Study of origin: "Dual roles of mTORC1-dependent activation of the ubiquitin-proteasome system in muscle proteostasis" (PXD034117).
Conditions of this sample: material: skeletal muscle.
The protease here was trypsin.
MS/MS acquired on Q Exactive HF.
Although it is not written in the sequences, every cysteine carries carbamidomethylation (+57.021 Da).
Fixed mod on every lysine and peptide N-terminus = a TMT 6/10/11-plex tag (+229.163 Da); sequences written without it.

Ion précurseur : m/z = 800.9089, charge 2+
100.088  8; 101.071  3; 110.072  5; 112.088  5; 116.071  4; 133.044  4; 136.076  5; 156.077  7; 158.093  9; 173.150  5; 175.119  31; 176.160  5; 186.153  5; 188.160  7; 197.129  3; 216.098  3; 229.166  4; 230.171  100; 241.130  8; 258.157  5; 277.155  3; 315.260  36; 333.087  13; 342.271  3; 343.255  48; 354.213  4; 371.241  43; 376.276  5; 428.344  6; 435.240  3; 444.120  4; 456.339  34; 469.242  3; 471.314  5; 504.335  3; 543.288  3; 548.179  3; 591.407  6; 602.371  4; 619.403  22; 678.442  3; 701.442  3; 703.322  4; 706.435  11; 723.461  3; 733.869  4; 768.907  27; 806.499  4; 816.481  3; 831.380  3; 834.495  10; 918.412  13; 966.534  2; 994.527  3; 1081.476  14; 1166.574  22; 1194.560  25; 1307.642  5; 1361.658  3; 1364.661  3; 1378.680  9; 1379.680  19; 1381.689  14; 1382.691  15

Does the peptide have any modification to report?
Yes, the peptide has oxidation on M10.

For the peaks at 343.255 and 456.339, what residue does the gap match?
The gap comes to 113.084. The residue that fits is leucine or isoleucine (L/I), residue mass 113.084.

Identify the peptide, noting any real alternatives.
ILYSQCGDLM(ox)R
Confidence: very strong, 99%

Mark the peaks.
imm(Q): 101.07
imm(R-NH3): 112.09
imm(C(cam)): 133.04
imm(Y): 136.08
y1-NH3: 158.09
y1: 175.12
intact tag: 230.17
y2-CH4SO: 258.16
a1: 315.26
int(CGD): 333.09
b1: 343.26
y3-CH4SO: 371.24
a2: 428.34
y3: 435.24
b2: 456.34
y5-CH4SO: 543.29
a3: 591.41
b3: 619.40
a4: 678.44
y6-CH4SO: 703.32
b4: 706.44
prec-CH4SO 2+: 768.91
a5: 806.50
b5-H2O: 816.48
y7-CH4SO: 831.38
b5: 834.50
y8-CH4SO: 918.41
a6: 966.53
b6: 994.53
y9-CH4SO: 1081.48
b8: 1166.57
y10-CH4SO: 1194.56

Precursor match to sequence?
The expected m/z is 800.9049, making the error +5.0 ppm.

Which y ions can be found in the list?
y1 and y3.

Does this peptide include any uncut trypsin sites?
Missed cleavages: none.

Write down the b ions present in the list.
b1, b2, b3, b4, b5, b6 and b8.